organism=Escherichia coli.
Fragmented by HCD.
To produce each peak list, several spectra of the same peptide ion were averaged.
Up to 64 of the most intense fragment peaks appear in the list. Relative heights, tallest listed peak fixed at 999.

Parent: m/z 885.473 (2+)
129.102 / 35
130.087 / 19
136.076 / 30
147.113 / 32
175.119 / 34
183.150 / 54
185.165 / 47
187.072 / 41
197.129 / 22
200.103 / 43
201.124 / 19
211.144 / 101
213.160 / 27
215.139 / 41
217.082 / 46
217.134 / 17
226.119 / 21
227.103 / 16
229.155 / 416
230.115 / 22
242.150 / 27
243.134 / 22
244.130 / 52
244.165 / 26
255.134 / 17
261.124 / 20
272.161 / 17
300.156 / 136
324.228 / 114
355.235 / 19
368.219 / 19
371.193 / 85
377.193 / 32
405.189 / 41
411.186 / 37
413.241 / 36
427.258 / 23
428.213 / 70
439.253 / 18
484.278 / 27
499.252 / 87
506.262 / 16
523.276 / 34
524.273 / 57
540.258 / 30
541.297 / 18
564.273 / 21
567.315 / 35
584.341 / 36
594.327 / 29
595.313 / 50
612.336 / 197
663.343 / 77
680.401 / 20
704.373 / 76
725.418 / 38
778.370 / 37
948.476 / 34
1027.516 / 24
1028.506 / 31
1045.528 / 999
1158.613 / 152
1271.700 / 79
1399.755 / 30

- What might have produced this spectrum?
  DALAQLIPGLDVSSQSR - 0.99

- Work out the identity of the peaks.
  y1 175.119, internal IP-CO 183.150, b2 187.072, internal AQ 200.103, internal IP 211.144, internal QL 242.150, a3 272.161, b3 300.156, internal LIP 324.228, internal QLI 355.235, b4 371.193, b5 499.252, y5 564.273, a6 584.341, b6-H2O 594.327, b6-NH3 595.313, b6 612.336, y6 663.343, b7 725.418, y7 778.370, y9 948.476, y10-H2O 1027.516, y10-NH3 1028.506, y10 1045.528, y11 1158.613, y12 1271.700, y13 1399.755

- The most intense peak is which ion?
  Peak at m/z 1045.528, assigned y10: the last 10 residues (PGLDVSSQSR), charge 1+.

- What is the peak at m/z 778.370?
  The identity of the m/z 778.370 peak is y7: the last 7 residues (DVSSQSR), charge 1+.